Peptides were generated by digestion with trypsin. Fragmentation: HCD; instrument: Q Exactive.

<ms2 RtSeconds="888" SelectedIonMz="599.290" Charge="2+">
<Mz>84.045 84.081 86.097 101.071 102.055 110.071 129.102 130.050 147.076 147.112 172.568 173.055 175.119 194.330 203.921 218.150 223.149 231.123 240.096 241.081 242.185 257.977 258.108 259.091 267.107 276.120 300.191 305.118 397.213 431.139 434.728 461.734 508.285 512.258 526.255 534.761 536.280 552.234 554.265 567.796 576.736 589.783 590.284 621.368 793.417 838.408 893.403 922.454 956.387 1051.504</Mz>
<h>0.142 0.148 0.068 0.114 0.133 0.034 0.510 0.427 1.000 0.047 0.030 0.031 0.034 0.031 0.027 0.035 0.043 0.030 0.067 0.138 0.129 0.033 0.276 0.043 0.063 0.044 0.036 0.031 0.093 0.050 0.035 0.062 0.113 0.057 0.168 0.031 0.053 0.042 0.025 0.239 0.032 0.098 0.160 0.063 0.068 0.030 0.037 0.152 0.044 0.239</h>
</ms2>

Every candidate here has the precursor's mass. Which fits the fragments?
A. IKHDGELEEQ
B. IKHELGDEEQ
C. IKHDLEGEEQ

Best fit: B

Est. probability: 0.99
Annotation:
m/z 147.076: y1
m/z 276.120: y2
m/z 956.387: y8
m/z 242.185: b2
m/z 508.285: b4
m/z 621.368: b5
m/z 793.417: b7
m/z 397.213: b7(2+)
m/z 922.454: b8
m/z 461.734: b8(2+)
m/z 1051.504: b9
m/z 526.255: b9(2+)
m/z 130.050: y1-NH3
m/z 258.108: y2-H2O
m/z 259.091: y2-NH3
m/z 590.284: precursor-H2O(2+)
m/z 173.055: internal GD
m/z 267.107: internal HE
m/z 431.139: internal GDEE
m/z 84.045: imm(E-H2O)
m/z 84.081: imm(K-NH3)
m/z 86.097: imm(L/I)
m/z 101.071: imm(Q)
m/z 102.055: imm(E)
m/z 110.071: imm(H)